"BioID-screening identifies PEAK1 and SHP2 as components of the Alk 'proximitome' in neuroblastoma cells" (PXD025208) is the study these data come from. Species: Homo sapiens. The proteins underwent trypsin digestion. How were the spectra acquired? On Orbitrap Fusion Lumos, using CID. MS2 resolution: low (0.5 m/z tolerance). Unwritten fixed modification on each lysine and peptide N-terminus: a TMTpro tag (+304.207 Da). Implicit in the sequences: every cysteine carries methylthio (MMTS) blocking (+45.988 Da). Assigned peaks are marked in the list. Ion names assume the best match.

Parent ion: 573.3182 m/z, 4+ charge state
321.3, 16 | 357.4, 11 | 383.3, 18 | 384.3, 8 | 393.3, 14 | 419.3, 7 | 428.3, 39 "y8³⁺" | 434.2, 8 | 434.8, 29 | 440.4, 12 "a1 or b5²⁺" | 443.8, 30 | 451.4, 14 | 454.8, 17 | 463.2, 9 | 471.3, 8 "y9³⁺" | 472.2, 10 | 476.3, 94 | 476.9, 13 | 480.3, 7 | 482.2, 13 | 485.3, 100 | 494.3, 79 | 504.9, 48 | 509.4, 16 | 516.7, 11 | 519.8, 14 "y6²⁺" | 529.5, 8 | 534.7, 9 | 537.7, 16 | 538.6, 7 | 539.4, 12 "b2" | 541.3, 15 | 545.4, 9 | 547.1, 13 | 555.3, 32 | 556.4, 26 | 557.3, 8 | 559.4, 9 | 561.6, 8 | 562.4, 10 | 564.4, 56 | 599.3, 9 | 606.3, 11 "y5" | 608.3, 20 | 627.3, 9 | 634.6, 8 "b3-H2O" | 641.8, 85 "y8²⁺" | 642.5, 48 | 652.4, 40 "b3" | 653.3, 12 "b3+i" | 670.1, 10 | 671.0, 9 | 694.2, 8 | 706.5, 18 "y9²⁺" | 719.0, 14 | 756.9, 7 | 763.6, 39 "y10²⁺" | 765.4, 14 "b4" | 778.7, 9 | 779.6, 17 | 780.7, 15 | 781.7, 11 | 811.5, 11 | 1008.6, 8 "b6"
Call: YAILNEPFKGEMNR - almost certain
Modifications: only the fixed ones | Intensity explained: 24% | Bonds covered: 7 of 13 | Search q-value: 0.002 | Protein match: Chromodomain-helicase-DNA-binding protein 4 (CHD4, Q14839) | Position in protein: 1758-1771 | Residues the ladder does not order: Y1-A2, P7-F8, G10-R14